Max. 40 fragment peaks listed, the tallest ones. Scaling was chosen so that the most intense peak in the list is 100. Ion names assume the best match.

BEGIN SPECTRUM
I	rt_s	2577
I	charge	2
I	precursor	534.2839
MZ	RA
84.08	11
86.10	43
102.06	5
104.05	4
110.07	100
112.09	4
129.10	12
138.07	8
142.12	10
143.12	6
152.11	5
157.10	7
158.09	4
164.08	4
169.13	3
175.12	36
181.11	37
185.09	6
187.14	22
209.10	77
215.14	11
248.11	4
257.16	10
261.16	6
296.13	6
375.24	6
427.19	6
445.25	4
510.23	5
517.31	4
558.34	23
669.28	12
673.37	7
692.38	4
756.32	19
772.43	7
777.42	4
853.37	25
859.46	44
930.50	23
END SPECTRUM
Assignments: 175.12 (y1+ +R) | 445.25 (y4+ +GVN) | 558.34 (y5+ +I) | 673.37 (y6+ +D) | 772.43 (y7+ +V) | 859.46 (y8+ +S) | 930.50 (y9+ +A) | 209.10 (b2+ +HA) | 296.13 (b3+ +S) | 510.23 (b5+ +VD) | 158.09 (y1-NH3+) | 181.11 (a2+) | 129.10 (internal-GV-CO) | 157.10 (internal-GV) | 86.10 (imm. L/I) | 110.07 (imm. H) | 112.09 (imm. R-NH3)
Peptide call: HASVDIGVNR [confident]
Precursor mass error: +1.2 ppm; Matched intensity: 69%; Bond coverage: 7 of 9; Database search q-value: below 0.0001; Organism: Leishmania tarentolae

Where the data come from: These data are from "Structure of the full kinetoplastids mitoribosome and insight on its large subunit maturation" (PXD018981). Species listed for the study: Leishmania tarentolae and Trypanosoma cruzi cruzi. The digesting enzyme was trypsin. Instrument and fragmentation method: Q Exactive, HCD.